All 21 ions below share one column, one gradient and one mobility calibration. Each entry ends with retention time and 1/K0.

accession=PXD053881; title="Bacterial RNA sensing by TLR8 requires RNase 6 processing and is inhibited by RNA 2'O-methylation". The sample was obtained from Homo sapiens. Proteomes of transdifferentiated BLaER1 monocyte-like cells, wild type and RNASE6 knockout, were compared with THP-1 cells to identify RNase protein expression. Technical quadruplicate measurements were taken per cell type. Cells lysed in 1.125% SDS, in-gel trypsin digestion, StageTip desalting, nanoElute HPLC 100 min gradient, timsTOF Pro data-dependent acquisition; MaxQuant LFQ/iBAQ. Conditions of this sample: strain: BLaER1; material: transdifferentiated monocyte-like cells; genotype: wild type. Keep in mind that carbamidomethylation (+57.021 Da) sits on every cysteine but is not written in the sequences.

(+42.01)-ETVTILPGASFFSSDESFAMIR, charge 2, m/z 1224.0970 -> 1/K0 1.284, RT 93.9 min
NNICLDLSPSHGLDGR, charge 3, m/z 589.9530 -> 1/K0 0.845, RT 52.1 min
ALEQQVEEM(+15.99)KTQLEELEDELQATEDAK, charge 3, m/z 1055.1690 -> 1/K0 1.056, RT 84.1 min
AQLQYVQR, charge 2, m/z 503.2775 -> 1/K0 0.844, RT 16.4 min
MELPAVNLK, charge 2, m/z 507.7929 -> 1/K0 0.847, RT 58.0 min
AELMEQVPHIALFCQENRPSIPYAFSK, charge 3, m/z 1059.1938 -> 1/K0 1.151, RT 82.0 min
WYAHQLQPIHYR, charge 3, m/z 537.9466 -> 1/K0 0.826, RT 33.6 min
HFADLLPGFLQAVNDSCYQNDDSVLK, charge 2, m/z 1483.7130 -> 1/K0 1.431, RT 88.4 min
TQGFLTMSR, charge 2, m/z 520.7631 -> 1/K0 0.856, RT 37.8 min
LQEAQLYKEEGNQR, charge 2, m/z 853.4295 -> 1/K0 1.101, RT 18.8 min
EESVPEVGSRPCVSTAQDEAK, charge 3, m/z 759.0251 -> 1/K0 0.901, RT 30.9 min
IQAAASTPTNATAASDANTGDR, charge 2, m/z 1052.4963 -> 1/K0 1.182, RT 20.6 min
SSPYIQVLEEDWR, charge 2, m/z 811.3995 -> 1/K0 1.040, RT 78.5 min
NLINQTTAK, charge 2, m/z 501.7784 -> 1/K0 0.834, RT 13.8 min
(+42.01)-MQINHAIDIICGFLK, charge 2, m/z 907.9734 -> 1/K0 1.177, RT 70.3 min
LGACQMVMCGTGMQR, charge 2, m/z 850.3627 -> 1/K0 1.039, RT 48.0 min
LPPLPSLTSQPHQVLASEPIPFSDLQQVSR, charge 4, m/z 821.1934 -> 1/K0 0.940, RT 85.3 min
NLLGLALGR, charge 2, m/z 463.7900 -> 1/K0 0.829, RT 70.6 min
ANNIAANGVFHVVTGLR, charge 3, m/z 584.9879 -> 1/K0 0.869, RT 67.0 min
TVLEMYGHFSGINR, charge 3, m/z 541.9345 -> 1/K0 0.812, RT 59.7 min
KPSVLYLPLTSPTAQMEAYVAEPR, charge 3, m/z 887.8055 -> 1/K0 0.972, RT 81.4 min